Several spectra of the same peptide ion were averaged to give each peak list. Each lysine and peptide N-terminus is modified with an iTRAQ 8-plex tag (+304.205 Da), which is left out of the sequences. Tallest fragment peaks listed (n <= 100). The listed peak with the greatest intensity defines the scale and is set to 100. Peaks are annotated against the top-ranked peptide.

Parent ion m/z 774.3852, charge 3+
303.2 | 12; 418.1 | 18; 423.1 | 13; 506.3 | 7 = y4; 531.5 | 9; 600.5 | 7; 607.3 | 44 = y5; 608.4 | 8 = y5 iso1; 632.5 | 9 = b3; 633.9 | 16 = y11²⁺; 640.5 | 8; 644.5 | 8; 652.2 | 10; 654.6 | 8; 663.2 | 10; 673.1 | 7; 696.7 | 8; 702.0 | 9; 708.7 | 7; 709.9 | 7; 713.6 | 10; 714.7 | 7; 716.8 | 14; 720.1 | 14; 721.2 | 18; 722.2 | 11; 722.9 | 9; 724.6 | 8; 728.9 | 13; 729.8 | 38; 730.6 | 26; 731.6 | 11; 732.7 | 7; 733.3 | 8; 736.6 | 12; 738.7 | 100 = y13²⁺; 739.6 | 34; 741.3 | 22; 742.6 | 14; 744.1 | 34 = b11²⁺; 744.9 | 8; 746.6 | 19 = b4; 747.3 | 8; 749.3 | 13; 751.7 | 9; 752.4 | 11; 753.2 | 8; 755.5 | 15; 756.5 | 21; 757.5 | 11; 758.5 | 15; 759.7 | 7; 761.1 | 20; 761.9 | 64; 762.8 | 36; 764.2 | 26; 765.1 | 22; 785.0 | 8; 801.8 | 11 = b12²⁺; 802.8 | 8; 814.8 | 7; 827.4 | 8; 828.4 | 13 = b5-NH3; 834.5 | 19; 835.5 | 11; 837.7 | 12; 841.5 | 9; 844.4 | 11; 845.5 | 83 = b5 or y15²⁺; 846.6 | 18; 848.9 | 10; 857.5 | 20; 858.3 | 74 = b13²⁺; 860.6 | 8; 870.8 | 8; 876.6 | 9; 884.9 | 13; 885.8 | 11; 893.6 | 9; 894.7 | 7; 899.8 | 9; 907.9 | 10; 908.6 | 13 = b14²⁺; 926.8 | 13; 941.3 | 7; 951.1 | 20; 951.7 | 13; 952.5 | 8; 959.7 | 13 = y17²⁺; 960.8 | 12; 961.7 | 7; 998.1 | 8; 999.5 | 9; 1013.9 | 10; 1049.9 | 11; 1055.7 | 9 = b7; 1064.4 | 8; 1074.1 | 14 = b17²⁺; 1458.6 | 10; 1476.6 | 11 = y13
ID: VDLNVPLDDNSN(+0.98)ITDDTR (0.50); VDLNVPLDDN(+0.98)SNITDDTR (0.45)
Localization is not certain.
Protein: Phosphoglycerate kinase 3, cytosolic (PGK3, Q9SAJ4)

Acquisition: Source species: Arabidopsis thaliana. Ions fragmented via CID. The fragment scans are low resolution (about ±0.5 m/z).